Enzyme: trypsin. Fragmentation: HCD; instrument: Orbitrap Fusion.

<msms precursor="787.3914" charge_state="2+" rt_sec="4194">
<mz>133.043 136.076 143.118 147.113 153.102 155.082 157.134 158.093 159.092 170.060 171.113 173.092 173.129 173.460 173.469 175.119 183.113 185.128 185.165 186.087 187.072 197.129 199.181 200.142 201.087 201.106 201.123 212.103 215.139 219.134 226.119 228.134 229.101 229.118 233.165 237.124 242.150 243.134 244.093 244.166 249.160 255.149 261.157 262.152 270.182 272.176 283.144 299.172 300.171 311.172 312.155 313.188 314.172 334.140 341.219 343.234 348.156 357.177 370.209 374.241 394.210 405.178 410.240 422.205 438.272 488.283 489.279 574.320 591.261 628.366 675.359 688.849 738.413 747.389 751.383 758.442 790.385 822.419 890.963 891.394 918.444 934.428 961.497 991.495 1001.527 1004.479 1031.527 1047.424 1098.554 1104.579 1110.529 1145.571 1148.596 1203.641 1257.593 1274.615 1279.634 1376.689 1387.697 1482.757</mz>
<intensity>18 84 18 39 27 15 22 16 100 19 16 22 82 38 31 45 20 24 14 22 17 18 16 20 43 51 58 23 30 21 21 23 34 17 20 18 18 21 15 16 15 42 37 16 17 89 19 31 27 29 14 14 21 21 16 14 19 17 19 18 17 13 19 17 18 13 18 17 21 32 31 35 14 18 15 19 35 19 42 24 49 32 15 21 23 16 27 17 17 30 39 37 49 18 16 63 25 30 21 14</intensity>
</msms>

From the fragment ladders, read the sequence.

The precursor appears at m/z 787.3914 with charge 2+; its neutral mass is 1572.768 Da.

Stepping through the y ions from the C-terminus, beginning from water plus a proton (19.018):
y1 175.119: +156.101 = R
y2 262.152: +87.033 = S
y4 489.279: +227.127 = a gap that could be A + R, or L/I + N, or Q + V
y5 675.359: +186.080 = W
y6 790.385: +115.026 = D
y7 918.444: +128.059 = Q
y8 1031.527: +113.083 = L/I
y9 1145.571: +114.044 = N
y10 1274.615: +129.044 = E
y11 1387.697: +113.082 = L/I
Delta mass, final y ion to intact peptide (MH+): 186.08 = W

Partial sequence: WLENLQDW<gap 227.127>SR. L = Leu or Ile.

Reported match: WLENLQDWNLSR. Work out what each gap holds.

- NL: calculated 227.127, observed 227.127
The whole peptide comes to 1572.768 Da, against 1572.768 measured.

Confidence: 0.99
Fragment ions: imm. W = 159.09, a2 = 272.18, y10 = 1274.62, y7 = 918.44, y1 = 175.12, y9 = 1145.57, y6 = 790.39, y5 = 675.36, b2 = 300.17, y8 = 1031.53, y11 = 1387.70, y4 = 489.28, LEN internal = 357.18, y2 = 262.15, y10-NH3 = 1257.59, y1-NH3 = 158.09